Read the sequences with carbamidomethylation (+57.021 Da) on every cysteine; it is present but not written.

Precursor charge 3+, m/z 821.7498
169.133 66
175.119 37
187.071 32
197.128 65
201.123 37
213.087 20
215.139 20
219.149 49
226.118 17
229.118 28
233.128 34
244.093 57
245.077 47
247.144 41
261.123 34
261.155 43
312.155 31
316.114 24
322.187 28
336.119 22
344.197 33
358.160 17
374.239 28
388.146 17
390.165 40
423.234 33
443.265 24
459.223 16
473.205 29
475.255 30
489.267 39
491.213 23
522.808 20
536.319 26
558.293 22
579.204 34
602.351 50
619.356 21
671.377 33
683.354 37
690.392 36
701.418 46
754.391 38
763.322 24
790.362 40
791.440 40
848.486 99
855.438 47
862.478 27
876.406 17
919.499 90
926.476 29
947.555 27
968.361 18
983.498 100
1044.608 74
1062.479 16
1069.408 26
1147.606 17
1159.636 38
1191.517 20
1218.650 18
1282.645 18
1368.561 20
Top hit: VFTGNDEIADEIDPVFVIDINK (prob. 0.99)
Calculated mass: 2462.2217 Da; Backbone bonds with an ion: 14 of 21; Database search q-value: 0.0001; Organism: Methanothermobacter thermautotrophicus; Observed mass: 2462.228 Da
Annotated peaks: 848.486 y7 | 1044.608 y9 | 602.351 y5 | 219.149 a2 | 701.418 y6 | 261.155 y2 | 247.144 b2 | 489.267 y4 | 1159.636 y10 | 344.197 int(PVF) | 671.377 int(PVFVID) | 312.155 int(DPV) | 475.255 int(FVID) | 374.239 y3 | 947.555 y8 | 316.114 int(ADE) | 763.322 b7 | 443.265 int(PVFV) | 1191.517 b11 | 522.808 y9++ | 388.146 int(TGND) | 876.406 b8 | 358.160 int(DEI) | 459.223 int(DPVF) | 1062.479 b10

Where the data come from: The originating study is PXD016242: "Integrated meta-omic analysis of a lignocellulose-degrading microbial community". Sample conditions: organism: SEM1b microbial consortium (Ruminiclostridium thermocellum, Coprothermobacter proteolyticus, Methanothermobacter thermautotrophicus and others); material: cells from culture; medium: spruce cellulose medium; time: 18 h. Enzymatic digestion was performed using trypsin. Fragmentation: HCD; instrument: Q Exactive.